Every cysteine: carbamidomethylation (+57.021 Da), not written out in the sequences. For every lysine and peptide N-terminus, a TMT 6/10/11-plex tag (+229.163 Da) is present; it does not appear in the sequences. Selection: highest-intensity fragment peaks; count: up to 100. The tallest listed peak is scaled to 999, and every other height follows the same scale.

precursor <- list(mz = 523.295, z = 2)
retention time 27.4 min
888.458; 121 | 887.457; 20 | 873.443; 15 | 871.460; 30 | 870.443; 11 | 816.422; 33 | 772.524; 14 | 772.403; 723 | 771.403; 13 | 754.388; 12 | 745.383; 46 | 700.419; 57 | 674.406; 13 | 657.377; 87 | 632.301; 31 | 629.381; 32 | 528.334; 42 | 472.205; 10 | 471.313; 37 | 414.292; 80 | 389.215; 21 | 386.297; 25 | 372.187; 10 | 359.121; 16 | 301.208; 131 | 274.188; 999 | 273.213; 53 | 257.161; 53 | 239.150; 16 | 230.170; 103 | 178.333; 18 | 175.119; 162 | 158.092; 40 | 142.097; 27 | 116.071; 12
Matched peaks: y1-NH3 (158.092) | y1 (175.119) | tag ion (230.170) | y2-NH3 (257.161) | a1 (273.213) | y2 (274.188) | b1 (301.208) | int GGED (359.121) | y3-NH3 (372.187) | a2 (386.297) | y3 (389.215) | b2 (414.292) | b3 (471.313) | b4 (528.334) | a5 (629.381) | y6 (632.301) | b5 (657.377) | y7 (745.383) | b6-H2O (754.388) | b6 (772.403)
Top hit: ALGGEDVR, 99%
Formula: C41[13C]4H77N12[15N]O15; Cleavages seen: 7 of 7; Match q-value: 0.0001; From protein: Alpha-2-HS-glycoprotein (AHSG, P12763); Location: 238-245; Organism: Bos taurus; Residues the ladder does not order: none

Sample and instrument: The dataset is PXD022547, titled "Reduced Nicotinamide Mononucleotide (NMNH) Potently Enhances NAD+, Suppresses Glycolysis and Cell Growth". The biological source of the sample is Homo sapiens. Conditions of this sample: material: cultured cells. Cleavage enzyme: trypsin. Spectra from Orbitrap Fusion Lumos, fragmentation method HCD.